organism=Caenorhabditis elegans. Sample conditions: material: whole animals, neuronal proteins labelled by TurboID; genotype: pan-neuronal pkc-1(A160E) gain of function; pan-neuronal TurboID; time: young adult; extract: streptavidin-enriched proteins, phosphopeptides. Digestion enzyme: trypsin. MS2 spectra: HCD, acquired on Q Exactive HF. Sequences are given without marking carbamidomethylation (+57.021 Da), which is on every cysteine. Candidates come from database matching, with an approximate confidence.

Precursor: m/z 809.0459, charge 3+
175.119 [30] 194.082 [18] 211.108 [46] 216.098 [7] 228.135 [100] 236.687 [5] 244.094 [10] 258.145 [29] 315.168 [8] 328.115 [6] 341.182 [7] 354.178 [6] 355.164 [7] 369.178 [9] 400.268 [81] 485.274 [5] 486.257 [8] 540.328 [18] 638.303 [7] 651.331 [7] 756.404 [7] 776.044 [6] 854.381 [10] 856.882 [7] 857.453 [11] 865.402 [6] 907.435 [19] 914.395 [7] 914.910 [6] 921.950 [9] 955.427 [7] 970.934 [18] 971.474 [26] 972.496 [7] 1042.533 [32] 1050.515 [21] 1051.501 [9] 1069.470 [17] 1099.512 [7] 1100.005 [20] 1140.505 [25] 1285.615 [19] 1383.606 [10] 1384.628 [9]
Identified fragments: y1 +R 175.119 | y3 +PK 400.268 | y5 +GT(+79.97) 638.303 | y7 +SE 854.381 | y8 +T 955.427 | y9 +N 1069.470 | y10 +A 1140.505 | y12 +NE 1383.606 | y15^2 +ETV 856.882 | y16^2 +D 914.395 | y17^2 +L 970.934 | y20^2 +SGI 1099.512 | b2 +VQ 228.135 | b3 +S 315.168 | b5 +GI 485.274 | b10 1042.533 | b12 +NE 1285.615 | y5-98 540.328 | y7-98 756.404 | y8-98 857.453 | y9-98^2 486.257 | y16-98^2 865.402 | y17-98^2 921.950 | y20-98^2 1050.515 | b2-17 211.108 | b4-18 354.178 | b4-17 355.164 | int. QS 216.098 | int. NE 244.094 | int. SGI 258.145
Peptide: VQSGILDETVNEANTSEGT(+79.97)PKR
Match probability: 0.99
Mods: phosphorylation on T19; Mass error: -0.5 ppm; Intensity explained: 79%; Bonds covered: 13 of 21; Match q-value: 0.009; From protein: Phospholipase (pld-1, G5EDU3); Location: 303-324; Residues the ladder does not order: V1-Q2, G4-I5, E8-V10, N11-E12, S16-E17, G18-T19, P20-K21